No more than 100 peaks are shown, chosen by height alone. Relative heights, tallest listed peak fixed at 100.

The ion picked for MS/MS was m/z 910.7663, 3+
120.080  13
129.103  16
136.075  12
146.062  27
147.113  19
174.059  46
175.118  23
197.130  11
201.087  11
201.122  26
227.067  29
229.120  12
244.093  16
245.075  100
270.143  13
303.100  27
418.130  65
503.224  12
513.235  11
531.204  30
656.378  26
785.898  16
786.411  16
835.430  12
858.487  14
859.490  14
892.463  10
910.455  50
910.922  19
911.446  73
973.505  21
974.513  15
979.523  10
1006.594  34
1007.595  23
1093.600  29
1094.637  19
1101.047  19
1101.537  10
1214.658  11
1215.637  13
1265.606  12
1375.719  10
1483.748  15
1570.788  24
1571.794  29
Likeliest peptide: [Acetyl]-MEDIDQSSLVSSSTDSPPRPPPAFK 90%
Modified residues: acetylation on the N-terminus
Elemental formula: C117H184N30O43S
Error: -3.1 ppm
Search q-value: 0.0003
Peak labels: 120.080 immonium F, 129.103 y1-H2O+, 146.062 a1+, 147.113 y1+, 174.059 b1+, 201.122 int SL, 227.067 int ED-H2O, 229.120 int DI, 244.093 int DQ, 245.075 int ED, 303.100 b2+, 418.130 b3+, 531.204 b4+, 656.378 y6+, 785.898 y15++, 835.430 y16++, 1006.594 y9+, 1007.595 y9+ 13C, 1093.600 y10+, 1483.748 y14+, 1570.788 y15+, 1571.794 y15+ 13C

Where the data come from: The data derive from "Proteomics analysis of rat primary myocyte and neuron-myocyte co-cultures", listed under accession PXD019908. Organism: Rattus norvegicus. Experimental condition: material: neonatal cardiomyocyte and sympathetic neuron co-culture cells; treatment: co-culture with sympathetic stellate neurons. The peptides result from digestion with trypsin. The mass spectrometer was Q Exactive.